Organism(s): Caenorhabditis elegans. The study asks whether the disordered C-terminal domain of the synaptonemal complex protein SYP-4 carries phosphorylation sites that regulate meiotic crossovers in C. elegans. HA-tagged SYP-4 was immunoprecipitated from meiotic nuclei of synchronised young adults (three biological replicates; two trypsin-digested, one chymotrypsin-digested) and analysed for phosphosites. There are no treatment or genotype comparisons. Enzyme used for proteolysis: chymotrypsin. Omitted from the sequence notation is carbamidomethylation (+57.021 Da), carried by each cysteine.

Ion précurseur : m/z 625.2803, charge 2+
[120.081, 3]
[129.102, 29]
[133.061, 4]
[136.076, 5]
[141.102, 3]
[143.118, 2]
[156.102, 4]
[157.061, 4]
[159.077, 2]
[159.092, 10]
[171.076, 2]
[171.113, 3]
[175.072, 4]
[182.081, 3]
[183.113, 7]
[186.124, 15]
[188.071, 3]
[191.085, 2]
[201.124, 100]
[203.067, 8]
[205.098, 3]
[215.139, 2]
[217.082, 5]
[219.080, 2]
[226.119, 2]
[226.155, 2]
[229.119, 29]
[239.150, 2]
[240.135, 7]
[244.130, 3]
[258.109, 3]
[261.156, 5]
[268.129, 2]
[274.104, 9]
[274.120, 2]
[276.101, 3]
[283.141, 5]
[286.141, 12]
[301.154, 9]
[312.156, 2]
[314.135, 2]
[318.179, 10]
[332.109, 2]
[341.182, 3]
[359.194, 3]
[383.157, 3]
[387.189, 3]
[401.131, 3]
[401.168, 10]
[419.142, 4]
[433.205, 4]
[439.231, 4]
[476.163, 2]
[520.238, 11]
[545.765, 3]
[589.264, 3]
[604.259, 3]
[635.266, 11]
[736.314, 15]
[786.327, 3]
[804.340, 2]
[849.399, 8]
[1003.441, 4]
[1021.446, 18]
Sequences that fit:
  DLGDLTDSDGKN, probability 99%
Precursor error: -0.8 ppm
Bond coverage: 10 of 11
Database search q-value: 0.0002
Taxon: Caenorhabditis elegans
Neutral mass: 1248.546 Da
Matched peaks:
201.124 a2
229.119 b2
1021.446 y10
186.124 internal-GK
736.314 y7
286.141 b3
520.238 y5
635.266 y6
318.179 y3
401.168 b4
301.154 y3-NH3
203.067 internal-DS
849.399 y8
261.156 y2
217.082 internal-TD
175.072 internal-DS-CO
433.205 y4
133.061 y1
419.142 internal-TDSD
1003.441 y10-H2O
244.130 y2-NH3
171.113 internal-LG
387.189 internal-GDLT
383.157 b4-H2O
215.139 internal-LT
268.129 b3-H2O
143.118 internal-LG-CO